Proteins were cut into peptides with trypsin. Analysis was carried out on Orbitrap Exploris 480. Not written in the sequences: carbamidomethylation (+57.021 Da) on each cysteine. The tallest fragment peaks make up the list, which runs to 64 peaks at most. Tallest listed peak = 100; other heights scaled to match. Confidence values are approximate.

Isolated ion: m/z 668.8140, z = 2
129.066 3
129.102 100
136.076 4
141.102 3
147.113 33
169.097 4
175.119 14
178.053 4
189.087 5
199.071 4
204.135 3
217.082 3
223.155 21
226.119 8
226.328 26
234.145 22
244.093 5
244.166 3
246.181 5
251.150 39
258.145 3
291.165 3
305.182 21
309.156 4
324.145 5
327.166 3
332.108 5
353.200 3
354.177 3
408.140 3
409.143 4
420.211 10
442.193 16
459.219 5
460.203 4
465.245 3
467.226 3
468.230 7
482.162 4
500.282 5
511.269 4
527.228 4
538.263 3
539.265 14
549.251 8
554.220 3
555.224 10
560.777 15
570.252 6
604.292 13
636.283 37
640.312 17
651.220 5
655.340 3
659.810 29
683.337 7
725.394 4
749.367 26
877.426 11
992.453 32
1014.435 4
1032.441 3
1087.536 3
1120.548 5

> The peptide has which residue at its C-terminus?
The residue is lysine (K).

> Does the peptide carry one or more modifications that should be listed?
None to report.

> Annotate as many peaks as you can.
y1 at 147.113 | y2 at 234.145 | y3 at 305.182 | y4 at 420.211 | y5 at 549.251 | y6 at 636.283 | y7 at 749.367 | y8 at 877.426 | y9 at 992.453 | y10 at 1120.548 | y10++ at 560.777 | y11++ at 604.292 | b2 at 217.082 | b4 at 460.203 | b8++ at 459.219 | b9 at 1032.441 | y1-H2O at 129.102 | b2-H2O at 199.071 | b3-H2O at 327.166 | b4-H2O at 442.193 | b5-H2O at 570.252 | b6-H2O at 683.337 | b9-H2O at 1014.435 | a2 at 189.087 | p-H2O++ at 659.810 | internal-DQ at 244.093 | internal-SED at 332.108

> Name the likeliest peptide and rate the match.
ESKDQLSEDASK [near certain, 99%]

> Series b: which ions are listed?
b2, b4, b8 and b9.